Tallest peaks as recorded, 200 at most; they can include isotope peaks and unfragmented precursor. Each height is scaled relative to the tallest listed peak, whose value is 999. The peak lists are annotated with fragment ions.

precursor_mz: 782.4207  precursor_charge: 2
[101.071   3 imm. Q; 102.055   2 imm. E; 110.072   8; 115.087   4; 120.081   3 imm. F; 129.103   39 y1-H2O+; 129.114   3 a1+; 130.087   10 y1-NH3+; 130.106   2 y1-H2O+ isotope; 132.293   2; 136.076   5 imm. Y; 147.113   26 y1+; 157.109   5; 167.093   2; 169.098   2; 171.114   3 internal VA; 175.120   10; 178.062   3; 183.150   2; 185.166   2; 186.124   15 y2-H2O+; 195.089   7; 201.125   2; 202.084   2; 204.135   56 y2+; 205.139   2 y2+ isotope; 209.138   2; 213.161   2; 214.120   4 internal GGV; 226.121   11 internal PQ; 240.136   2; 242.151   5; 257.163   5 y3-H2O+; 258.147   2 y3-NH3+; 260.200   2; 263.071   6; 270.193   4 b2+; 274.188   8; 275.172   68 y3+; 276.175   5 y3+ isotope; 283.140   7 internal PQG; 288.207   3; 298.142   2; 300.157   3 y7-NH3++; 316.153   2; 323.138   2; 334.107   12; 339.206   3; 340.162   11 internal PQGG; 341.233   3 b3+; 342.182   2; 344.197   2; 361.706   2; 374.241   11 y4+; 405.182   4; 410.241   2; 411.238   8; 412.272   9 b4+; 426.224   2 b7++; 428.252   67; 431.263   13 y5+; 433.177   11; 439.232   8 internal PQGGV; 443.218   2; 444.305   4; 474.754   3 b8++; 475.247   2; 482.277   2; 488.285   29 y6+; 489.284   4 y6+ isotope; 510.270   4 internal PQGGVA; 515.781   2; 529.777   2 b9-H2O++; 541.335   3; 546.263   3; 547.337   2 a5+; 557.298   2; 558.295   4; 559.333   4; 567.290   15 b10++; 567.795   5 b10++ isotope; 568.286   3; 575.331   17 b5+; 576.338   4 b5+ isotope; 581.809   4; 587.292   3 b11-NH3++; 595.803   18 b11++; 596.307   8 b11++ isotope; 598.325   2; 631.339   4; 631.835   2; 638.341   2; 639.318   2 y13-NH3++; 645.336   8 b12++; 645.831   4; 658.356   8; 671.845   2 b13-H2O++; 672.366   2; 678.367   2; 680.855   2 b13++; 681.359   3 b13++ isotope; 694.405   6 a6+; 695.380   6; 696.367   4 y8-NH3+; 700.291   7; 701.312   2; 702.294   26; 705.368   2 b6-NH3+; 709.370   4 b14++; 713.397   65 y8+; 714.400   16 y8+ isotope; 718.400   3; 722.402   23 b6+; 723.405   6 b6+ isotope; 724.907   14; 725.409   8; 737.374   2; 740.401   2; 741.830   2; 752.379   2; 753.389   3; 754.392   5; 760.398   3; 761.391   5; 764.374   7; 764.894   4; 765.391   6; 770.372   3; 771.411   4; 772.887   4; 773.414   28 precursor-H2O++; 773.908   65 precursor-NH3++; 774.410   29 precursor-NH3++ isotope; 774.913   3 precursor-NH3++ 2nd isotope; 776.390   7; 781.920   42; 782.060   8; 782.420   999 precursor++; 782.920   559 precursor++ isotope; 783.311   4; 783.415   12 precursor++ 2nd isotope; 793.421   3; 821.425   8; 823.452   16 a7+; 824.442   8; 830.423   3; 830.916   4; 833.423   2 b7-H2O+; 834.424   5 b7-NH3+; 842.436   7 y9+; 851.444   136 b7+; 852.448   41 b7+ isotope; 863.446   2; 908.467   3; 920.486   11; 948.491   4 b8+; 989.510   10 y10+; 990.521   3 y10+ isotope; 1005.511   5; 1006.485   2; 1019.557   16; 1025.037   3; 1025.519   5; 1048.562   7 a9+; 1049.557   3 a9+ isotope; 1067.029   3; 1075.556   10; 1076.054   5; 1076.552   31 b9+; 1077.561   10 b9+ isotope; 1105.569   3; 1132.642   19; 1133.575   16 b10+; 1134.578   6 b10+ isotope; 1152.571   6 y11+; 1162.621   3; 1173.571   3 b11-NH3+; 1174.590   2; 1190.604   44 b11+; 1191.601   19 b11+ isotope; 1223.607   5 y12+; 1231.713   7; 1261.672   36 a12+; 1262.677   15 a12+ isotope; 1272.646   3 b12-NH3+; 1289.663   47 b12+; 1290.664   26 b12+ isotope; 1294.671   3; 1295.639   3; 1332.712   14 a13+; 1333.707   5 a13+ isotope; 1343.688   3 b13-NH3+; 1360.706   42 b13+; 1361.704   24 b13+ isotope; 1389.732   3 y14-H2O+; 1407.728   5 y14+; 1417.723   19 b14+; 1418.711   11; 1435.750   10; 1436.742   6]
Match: RIAAYFEPQGGVAGK, probability 0.99
Bonds covered: 14 of 14
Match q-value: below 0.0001
Residues the ladder does not order: none

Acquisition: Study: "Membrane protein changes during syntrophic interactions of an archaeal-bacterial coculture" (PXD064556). The study covers Nitratidesulfovibrio vulgaris str. Hildenborough and Methanococcus maripaludis S2. Sample details: material: whole cells; medium: CCMA medium, anaerobic, 37 °C; time: stationary phase. The protein sample was treated with trypsin for digestion. Instrument: Orbitrap Exploris 480; fragmentation: HCD.